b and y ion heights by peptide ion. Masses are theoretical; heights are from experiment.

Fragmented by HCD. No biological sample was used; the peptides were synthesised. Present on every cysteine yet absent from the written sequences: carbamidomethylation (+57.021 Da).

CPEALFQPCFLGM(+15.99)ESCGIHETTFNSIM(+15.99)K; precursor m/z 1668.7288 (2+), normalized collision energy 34
> 294.15 100 y2
> 387.13 56 b3
> 494.26 33 y4
> 608.31 35 y5
> 856.42 52 y7
> 957.47 41 y8
> 1086.51 32 y9
> 1223.57 80 y10

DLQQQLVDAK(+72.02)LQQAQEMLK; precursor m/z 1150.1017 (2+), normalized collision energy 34
> 147.11 57 y1
> 229.12 81 b2
> 260.20 37 y2
> 357.18 100 b3
> 391.24 45 y3
> 485.24 75 b4
> 520.28 53 y4
> 613.29 68 b5
> 648.34 39 y5
> 719.38 79 y6
> 726.38 62 b6
> 825.45 15 b7
> 847.43 45 y7
> 975.49 41 y8
> 1088.58 68 y9
> 1288.69 29 y10
> 1359.73 29 y11
> 1474.76 78 y12
> 1573.83 40 y13

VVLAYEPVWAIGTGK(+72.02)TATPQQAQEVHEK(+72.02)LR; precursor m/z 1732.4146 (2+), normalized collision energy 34
> 175.12 45 y1
> 199.14 38 b2
> 288.20 12 y2
> 312.23 65 b3
> 383.27 58 b4
> 488.32 34 y3
> 546.33 18 b5
> 617.36 25 y4
> 675.37 28 b6
> 754.42 92 y5
> 772.42 24 b7
> 853.49 53 y6
> 982.53 30 y7
> 1057.57 20 b9
> 1110.59 35 y8
> 1128.61 29 b10
> 1181.63 39 y9
> 1309.69 14 y10
> 1534.80 100 y12
> 1635.84 17 y13

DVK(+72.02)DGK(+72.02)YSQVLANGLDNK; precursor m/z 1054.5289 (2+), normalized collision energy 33
> 147.11 22 y1
> 261.16 82 y2
> 376.18 28 y3
> 415.22 69 b3
> 489.27 27 y4
> 546.29 100 y5
> 787.38 27 b6

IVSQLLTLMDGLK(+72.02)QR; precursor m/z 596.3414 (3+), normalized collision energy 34
> 175.12 19 y1
> 213.16 16 b2
> 252.15 3 y3++
> 300.19 2 b3
> 303.18 26 y2
> 308.69 4 y4++
> 337.20 2 y5++
> 428.25 14 b4
> 460.24 2 y7++
> 503.29 52 y3
> 541.33 19 b5
> 616.38 13 y4
> 654.42 5 b6
> 673.40 84 y5
> 755.47 6 b7
> 788.43 100 y6
> 919.47 58 y7
> 1032.55 17 y8
> 1133.60 19 y9
> 1246.68 7 y10
> 1359.77 3 y11

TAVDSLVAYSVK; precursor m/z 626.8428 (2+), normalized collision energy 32
> 147.11 100 y1
> 246.18 8 y2
> 333.21 20 y3
> 474.22 29 b5
> 567.31 25 y5
> 587.30 5 b6
> 666.38 27 y6
> 757.41 2 b8
> 779.47 12 y7
> 866.50 36 y8
> 920.47 4 b9
> 981.53 74 y9
> 1080.59 32 y10

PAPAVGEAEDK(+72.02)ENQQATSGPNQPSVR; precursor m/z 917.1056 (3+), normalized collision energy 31
> 169.10 29 b2
> 175.12 34 y1
> 266.15 8 b3
> 274.19 8 y2
> 337.19 31 b4
> 361.22 6 y3
> 399.22 12 y7++
> 427.73 2 y8++
> 436.26 30 b5
> 458.27 100 y4
> 493.28 5 b6
> 521.77 2 y10++
> 586.33 9 y5
> 622.32 16 b7
> 690.82 3 b13++
> 693.36 10 b8
> 700.37 10 y6
> 754.85 12 b14++
> 797.43 45 y7
> 818.88 7 b15++
> 822.40 28 b9
> 854.45 68 y8
> 904.92 2 b17++
> 937.43 17 b10
> 941.48 69 y9
> 1025.47 1 b20++
> 1028.98 1 y18++
> 1042.53 53 y10
> 1113.56 40 y11
> 1137.54 10 b11
> 1195.05 1 b23++
> 1241.62 17 y12
> 1266.58 13 b12
> 1369.68 1 y13
> 1380.63 3 b13
> 1483.72 1 y14
> 1636.74 3 b15
> 1808.83 2 b17

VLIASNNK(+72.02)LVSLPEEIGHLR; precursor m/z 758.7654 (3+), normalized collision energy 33
> 175.12 8 y1
> 213.16 41 b2
> 288.20 4 y2
> 326.24 8 b3
> 397.28 2 b4
> 425.26 3 y3
> 427.23 1 y7++
> 456.76 4 b8++
> 475.76 22 y8++
> 482.28 12 y4
> 532.30 1 y9++
> 595.37 8 y5
> 625.35 2 y11++
> 712.40 2 b7
> 724.41 11 y6
> 853.45 7 y7
> 912.51 7 b8
> 939.51 2 y16++
> 950.51 100 y8
> 975.03 3 y17++
> 1025.60 2 b9
> 1031.57 1 y18++
> 1063.59 14 y9
> 1150.62 49 y10
> 1249.69 29 y11
> 1362.77 15 y12
> 1562.89 2 y13